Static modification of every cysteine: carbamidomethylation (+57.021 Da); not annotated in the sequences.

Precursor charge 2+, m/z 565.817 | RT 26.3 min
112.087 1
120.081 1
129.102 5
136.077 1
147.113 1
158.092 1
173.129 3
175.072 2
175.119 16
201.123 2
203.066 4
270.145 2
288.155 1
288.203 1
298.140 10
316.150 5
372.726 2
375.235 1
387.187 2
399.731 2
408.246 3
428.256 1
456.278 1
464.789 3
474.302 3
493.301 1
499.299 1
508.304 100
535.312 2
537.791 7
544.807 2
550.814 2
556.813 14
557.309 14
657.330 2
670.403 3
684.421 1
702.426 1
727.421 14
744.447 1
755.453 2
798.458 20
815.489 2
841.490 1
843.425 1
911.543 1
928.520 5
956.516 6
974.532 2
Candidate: DSIAGGRVSLR, 99%
PTMs: none; Formula: C46H83N17O16; Matched intensity: 88%; Bonds covered: 8 of 10; Stretches of unproven order: G5-R7
Peak labels: y_10++ = 508.304, y_8-NH3 = 798.458, y_1 = 175.119, precursor-NH3++ = 557.309, y_7-NH3 = 727.421, precursor-H2O++ = 556.813, b_3-H2O = 298.140, b_10 = 956.516, b_3 = 316.150, a_10 = 928.520, b_2 = 203.066, y_9++ = 464.789, y_4 = 474.302, y_8++ = 408.246, internal SI-CO = 173.129, y_6-NH3 = 670.403, y_8 = 815.489, internal SI = 201.123, y_8-NH3++ = 399.731, a_2 = 175.072, b_4 = 387.187, y_7++ = 372.726, b_7 = 657.330, b_9 = 843.425, y_1-NH3 = 158.092, y_10-H2O++ = 499.299, y_3 = 375.235, y_2 = 288.203, a_3 = 288.155, y_7 = 744.447, y_9-NH3 = 911.543, imm R-NH3 = 112.087, y_9-NH3++ = 456.278

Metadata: Conditions of this sample: run type: standard. Ions fragmented via HCD. Source: synthetic peptides.